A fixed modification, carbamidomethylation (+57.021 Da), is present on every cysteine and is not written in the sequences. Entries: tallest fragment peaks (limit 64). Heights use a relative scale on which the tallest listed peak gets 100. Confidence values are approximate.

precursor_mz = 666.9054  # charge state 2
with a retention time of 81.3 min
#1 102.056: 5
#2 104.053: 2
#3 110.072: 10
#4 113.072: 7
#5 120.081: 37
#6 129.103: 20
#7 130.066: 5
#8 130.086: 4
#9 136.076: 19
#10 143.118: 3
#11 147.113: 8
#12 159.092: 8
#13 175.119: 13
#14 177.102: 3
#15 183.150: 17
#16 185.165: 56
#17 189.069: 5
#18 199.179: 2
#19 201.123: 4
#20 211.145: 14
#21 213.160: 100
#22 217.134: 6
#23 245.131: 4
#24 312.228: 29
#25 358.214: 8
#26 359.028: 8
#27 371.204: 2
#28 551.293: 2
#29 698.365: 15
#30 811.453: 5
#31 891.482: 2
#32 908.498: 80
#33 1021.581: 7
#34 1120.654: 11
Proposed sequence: LVVIPIFYNVR
Estimated confidence: 99%
Chemical formula: C66H105N15O14; Error: -0.2 ppm; Backbone bonds with an ion: 7 of 10
Explained peaks: 120.081 is Imm-F, 136.076 is Imm-Y, 175.119 is y1+, 183.150 is int. IP-CO, 185.165 is a2+, 211.145 is int. IP, 213.160 is b2+, 312.228 is b3+, 358.214 is int. PIF, 371.204 is y3-NH3+, 551.293 is y4+, 698.365 is y5+, 811.453 is y6+, 891.482 is y7-NH3+, 908.498 is y7+, 1021.581 is y8+, 1120.654 is y9+

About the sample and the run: Source species: Arabidopsis thaliana. Recorded for this sample: strain: Col-0; material: roots; treatment: naphthyl acetic acid; dose: 5 µM; time: 3 days after treatment (17 days growth); medium: 0.3x Murashige and Skoog, 1% sucrose, liquid; extract: anti-GFP co-immunoprecipitation of crosslinked microsomes. Protease: trypsin. Acquired on Q Exactive.